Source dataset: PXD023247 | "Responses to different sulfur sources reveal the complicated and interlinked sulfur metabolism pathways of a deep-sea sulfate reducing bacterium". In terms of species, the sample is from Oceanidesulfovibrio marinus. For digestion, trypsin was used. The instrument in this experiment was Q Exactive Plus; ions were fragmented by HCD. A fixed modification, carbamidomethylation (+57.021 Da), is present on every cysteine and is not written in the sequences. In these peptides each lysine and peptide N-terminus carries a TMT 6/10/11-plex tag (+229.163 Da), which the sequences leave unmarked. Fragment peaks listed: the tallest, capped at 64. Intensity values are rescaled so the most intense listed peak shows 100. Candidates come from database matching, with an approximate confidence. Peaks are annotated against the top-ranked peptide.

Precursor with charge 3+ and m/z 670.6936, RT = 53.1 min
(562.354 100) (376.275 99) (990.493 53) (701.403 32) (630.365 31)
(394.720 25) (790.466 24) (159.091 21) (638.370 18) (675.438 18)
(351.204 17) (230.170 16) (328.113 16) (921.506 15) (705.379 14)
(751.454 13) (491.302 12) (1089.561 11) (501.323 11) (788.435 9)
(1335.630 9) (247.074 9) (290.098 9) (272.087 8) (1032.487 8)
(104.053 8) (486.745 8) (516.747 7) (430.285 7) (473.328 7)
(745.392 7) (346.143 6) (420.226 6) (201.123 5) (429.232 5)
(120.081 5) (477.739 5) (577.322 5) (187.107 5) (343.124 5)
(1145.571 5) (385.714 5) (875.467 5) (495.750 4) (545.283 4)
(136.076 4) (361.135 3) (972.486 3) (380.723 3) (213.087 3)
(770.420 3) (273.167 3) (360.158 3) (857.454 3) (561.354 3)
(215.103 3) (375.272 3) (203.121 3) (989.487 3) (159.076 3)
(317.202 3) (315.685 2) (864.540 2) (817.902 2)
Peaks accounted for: 376.28: y1 +K; 562.35: y2 +W; 675.44: y3 +L; 790.47: y4 +D; 921.51: y5 +M; 317.20: b1 +S; 430.29: b2 +L; 501.32: b3 +A; 630.37: b4 +E; 701.40: b5 +A; 788.44: b6 +S; 875.47: b7 +S; 990.49: b8 +D; 1089.56: b9 +V; 1335.63: b11 +MD; 273.17: y2-17(2+); 770.42: b6-18; 857.45: b7-18; 972.49: b8-18; 473.33: a3; 159.08: internal AS; 187.11: internal DV-28; 215.10: internal DV; 247.07: internal MD; 272.09: internal SSD-18; 290.10: internal SSD; 346.14: internal DVM; 360.16: internal MDL; 361.14: internal ASSD; 104.05: immonium M; 159.09: immonium W; 230.17: intact tag
Plausible peptides: {"SLAEASSDVMDLWK": "99%"}
Molecular formula: C83[13C]8H146N18[15N]2O28S
Precursor error: +2.2 ppm
Backbone bonds with an ion: 13 of 13
Measured neutral mass: 2009.059 Da
Likely co-fragmented peptide: SLM[Oxidation]QPDDLILFDK (3+, m/z 670.37): 491.30: y2; 577.32: b3; 638.37: y3; 705.38: b4; 751.45: y4; 864.54: y5; 1032.49: b7; 1145.57: b8